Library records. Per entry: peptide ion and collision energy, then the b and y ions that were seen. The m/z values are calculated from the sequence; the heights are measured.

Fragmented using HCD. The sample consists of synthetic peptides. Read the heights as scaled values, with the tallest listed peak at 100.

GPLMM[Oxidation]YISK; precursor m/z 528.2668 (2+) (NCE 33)
147.113 18 y1
155.081 100 b2
234.145 38 y2
268.166 27 b3
347.229 14 y3
394.688 1 y6^2
399.206 1 b4
451.230 1 y7^2
499.756 24 y8^2
510.292 19 y4
546.241 2 b5
657.328 29 y5
709.305 3 b6
788.368 74 y6
822.389 1 b7
901.452 51 y7
998.505 1 y8

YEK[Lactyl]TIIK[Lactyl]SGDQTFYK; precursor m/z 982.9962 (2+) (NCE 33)
147.113 53 y1
293.113 20 b2
310.176 25 y2
457.245 24 y3
493.229 65 b3
558.292 13 y4
594.277 20 b4
686.351 32 y5
686.361 32 y11^2
801.378 36 y6
858.399 18 y7
945.431 54 y8
1145.547 82 y9
1258.631 100 y10
1279.642 75 b10
1371.715 26 y11
1472.763 56 y12

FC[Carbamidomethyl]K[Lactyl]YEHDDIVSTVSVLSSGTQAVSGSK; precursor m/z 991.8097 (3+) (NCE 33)
147.113 16 y1
234.145 7 y2
291.166 13 y3
378.198 64 y4
477.267 23 y5
548.304 24 y6
676.362 11 y7
777.410 15 y8
834.432 49 y9
921.464 52 y10
1008.496 100 y11
1121.580 77 y12
1220.648 19 y13
1307.680 42 y14

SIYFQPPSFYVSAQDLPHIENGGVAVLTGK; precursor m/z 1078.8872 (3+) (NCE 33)
147.113 22 y1
201.123 67 b2
204.134 20 y2
305.182 34 y3
364.187 100 b3
418.266 38 y4
511.255 17 b4
517.334 9 y5
588.372 23 y6
639.314 8 b5
647.859 5 y13^2
696.386 8 y14^2
744.461 6 y8
752.928 10 y15^2
801.483 11 y9
915.526 13 y10
953.505 7 y19^2
1044.568 25 y11
1084.571 6 y21^2
1157.652 13 y12
1201.621 10 y23^2
1250.148 9 y24^2
1294.711 6 y13
1298.674 72 y25^2
1391.764 58 y14
1504.848 11 y15
1619.875 8 y16
1906.003 8 y19

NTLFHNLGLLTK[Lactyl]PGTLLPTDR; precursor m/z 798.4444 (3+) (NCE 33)
175.119 14 y1
216.098 2 b2
244.627 1 y4^2
329.182 2 b3
485.272 6 y9^2
488.246 29 y4
505.775 1 b9^2
585.330 3 y10^2
601.330 14 y5
612.840 1 b11^2
613.309 5 b5
714.414 8 y6
727.352 8 b6
789.936 1 b14^2
815.462 4 y7
840.436 8 b7
872.484 13 y8
897.458 11 b8
969.536 100 y9
1010.542 16 b9
1123.626 10 b10
1169.652 5 y10
1224.674 9 b11
1270.700 4 y11
1424.790 3 b12

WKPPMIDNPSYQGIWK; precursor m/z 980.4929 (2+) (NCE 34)
147.113 17 y1
315.182 7 b2
333.192 40 y2
631.356 6 y5
774.879 12 y13^2
823.406 100 y14^2
978.504 23 y8
1092.547 14 y9
1207.574 9 y10
1320.658 13 y11
1548.752 7 y13
1645.804 16 y14

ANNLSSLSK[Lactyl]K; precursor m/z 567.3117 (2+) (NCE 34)
147.113 8 y1
186.087 44 b2
300.130 34 b3
347.229 18 y2
413.214 4 b4
434.261 34 y3
500.246 1 b5
547.345 12 y4
634.377 35 y5
721.409 100 y6
834.493 24 y7
948.536 23 y8
1062.579 1 y9

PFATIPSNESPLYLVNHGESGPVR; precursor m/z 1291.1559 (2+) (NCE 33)
175.119 10 y1
245.128 71 b2
316.166 100 b3
417.213 64 b4
515.294 23 y5
530.297 8 b5
701.358 24 y7
769.410 12 y14^2
838.417 23 y8
952.460 26 y9
1051.528 19 y10
1164.612 21 y11
1327.675 10 y12
1537.812 28 y14
1624.844 14 y15

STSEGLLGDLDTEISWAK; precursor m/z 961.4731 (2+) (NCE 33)
147.113 33 y1
189.087 15 b2
218.150 24 y2
404.229 22 y3
462.183 7 b5
491.261 52 y4
575.267 9 b6
604.345 23 y5
733.388 9 y6
834.436 20 y7
949.463 17 y8
1062.547 26 y9
1177.573 20 y10
1234.595 100 y11
1347.679 50 y12
1517.785 12 y14

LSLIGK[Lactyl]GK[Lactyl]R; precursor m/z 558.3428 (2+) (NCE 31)
175.119 100 y1
201.123 46 b2
314.207 35 b3
375.235 14 y2
401.743 2 y6^2
427.292 6 b4
432.257 18 y3
458.285 11 y7^2
484.313 1 b5
501.801 2 y8^2
632.373 4 y4
689.394 60 y5
802.478 29 y6
915.562 13 y7
1002.594 6 y8